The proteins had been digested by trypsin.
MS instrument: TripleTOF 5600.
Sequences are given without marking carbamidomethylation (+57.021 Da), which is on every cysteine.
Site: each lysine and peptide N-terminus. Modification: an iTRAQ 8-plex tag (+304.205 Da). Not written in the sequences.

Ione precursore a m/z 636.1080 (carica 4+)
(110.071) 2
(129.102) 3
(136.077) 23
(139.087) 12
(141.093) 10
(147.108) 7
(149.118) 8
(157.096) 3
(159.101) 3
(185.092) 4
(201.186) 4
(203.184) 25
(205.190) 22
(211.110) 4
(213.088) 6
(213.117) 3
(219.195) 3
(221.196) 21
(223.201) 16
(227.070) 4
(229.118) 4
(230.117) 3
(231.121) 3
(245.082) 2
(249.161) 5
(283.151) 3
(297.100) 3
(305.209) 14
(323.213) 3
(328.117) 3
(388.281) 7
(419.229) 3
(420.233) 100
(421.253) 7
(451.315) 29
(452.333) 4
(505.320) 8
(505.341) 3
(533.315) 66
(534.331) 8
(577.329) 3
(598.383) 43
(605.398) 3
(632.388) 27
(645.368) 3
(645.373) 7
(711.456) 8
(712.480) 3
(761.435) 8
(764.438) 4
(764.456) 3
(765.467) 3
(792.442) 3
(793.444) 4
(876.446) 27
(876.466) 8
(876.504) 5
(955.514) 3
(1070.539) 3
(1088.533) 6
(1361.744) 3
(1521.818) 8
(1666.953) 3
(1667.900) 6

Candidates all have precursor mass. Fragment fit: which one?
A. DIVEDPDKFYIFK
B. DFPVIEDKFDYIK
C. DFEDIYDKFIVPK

A - DIVEDPDKFYIFK.

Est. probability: 99%
Fragment ions:
- imm. Y, 136.077
- internal DP-CO, 185.092
- internal DP, 213.088
- internal VE, 229.118
- whole tag, 305.209
- b1, 420.233
- y1, 451.315
- a2, 505.320
- b2, 533.315
- y2, 598.383
- b3, 632.388
- y3, 711.456
- b4, 761.435
- b5, 876.466
- y10^2, 955.514
- b7-H2O, 1070.539
- b7, 1088.533
- b9, 1667.900